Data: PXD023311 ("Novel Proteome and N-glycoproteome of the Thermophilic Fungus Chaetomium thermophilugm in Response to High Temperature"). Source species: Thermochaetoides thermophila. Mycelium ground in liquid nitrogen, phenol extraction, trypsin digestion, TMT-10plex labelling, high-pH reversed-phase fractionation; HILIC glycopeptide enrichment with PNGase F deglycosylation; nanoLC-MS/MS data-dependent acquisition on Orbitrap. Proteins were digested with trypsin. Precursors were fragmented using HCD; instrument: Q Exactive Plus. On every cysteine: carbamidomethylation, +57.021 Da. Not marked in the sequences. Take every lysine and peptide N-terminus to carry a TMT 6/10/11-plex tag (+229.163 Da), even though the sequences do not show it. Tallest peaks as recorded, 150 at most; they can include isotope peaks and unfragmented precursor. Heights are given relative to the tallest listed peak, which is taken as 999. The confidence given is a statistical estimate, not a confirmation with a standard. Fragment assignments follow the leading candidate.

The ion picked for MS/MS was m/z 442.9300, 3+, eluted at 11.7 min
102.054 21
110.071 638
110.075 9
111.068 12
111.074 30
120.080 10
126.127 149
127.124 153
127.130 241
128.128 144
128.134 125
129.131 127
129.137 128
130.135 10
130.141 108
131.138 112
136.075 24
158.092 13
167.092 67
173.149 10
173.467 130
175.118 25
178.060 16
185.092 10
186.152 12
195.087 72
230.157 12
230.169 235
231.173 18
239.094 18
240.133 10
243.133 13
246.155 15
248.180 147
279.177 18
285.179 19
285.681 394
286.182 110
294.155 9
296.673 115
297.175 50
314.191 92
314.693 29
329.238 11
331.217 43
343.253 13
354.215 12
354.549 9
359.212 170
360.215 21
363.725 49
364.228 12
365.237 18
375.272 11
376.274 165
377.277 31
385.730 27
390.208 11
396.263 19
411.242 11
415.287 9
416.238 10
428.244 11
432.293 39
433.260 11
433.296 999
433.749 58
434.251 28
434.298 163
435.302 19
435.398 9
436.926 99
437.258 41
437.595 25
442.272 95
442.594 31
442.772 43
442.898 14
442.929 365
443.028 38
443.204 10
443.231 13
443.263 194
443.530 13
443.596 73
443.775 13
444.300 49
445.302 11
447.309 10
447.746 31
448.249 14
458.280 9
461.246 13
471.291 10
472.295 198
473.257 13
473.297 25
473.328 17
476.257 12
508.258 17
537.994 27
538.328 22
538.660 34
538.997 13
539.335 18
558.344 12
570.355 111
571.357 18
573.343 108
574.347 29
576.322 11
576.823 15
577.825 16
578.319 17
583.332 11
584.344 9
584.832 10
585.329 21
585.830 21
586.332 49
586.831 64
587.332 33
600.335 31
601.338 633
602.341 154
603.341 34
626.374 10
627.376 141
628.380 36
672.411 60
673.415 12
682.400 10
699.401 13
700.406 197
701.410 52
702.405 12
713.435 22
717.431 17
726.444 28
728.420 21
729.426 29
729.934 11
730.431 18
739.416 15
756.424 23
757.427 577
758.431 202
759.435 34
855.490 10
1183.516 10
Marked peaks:
  376.274 y1
  433.296 y2
  570.355 y3
  285.681 y3++
  627.376 y4
  314.191 y4++
  726.444 y5
  363.725 y5++
  855.490 y6
  428.244 y6++
  359.212 b1
  472.295 b2
  601.338 b3
  700.406 b4
  757.427 b5
  447.746 b6++
  476.257 b7++
  415.287 y2-H2O
  583.332 b3-H2O
  682.400 b4-H2O
  739.416 b5-H2O
  331.217 a1
  573.343 a3
  672.411 a4
  436.926 p-H2O+++
  442.929 p+++
  167.092 internal-GH-CO
  195.087 internal-GH
  243.133 internal-IE
  294.155 internal-VGH
  102.054 imm(E)
  110.071 imm(H)
  230.169 tag ion
  126.127 reporter
  127.124 reporter
  127.130 reporter
  128.128 reporter
  128.134 reporter
  129.131 reporter
  129.137 reporter
  130.135 reporter
  130.141 reporter
  131.138 reporter
  111.074 imm(H) M+1
  231.173 tag ion M+1
  286.182 y3++ M+1
  314.693 y4++ M+1
  360.215 b1 M+1
  364.228 y5++ M+1
  377.277 y1 M+1
  434.298 y2 M+1
  435.302 y2 M+2
  437.258 p-H2O+++ M+1
  437.595 p-H2O+++ M+2
  448.249 b6++ M+1
  473.297 b2 M+1
  571.357 y3 M+1
  574.347 a3 M+1
  602.341 b3 M+1
  603.341 b3 M+2
  628.380 y4 M+1
  673.415 a4 M+1
  701.410 b4 M+1
  758.431 b5 M+1
  759.435 b5 M+2
Best match: EIEVGHGK (99%)
Chemical formula: C53[13C]8H101N13[15N]2O17; Share of listed intensity explained: 78%; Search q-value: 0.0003; From protein: 40S ribosomal protein S7 (CTHT_0021240, G0S8C4); Protein positions: 54-61; Organism: Chaetomium thermophilum; Neutral mass: 1325.768 Da; Residues whose order the peaks leave open: none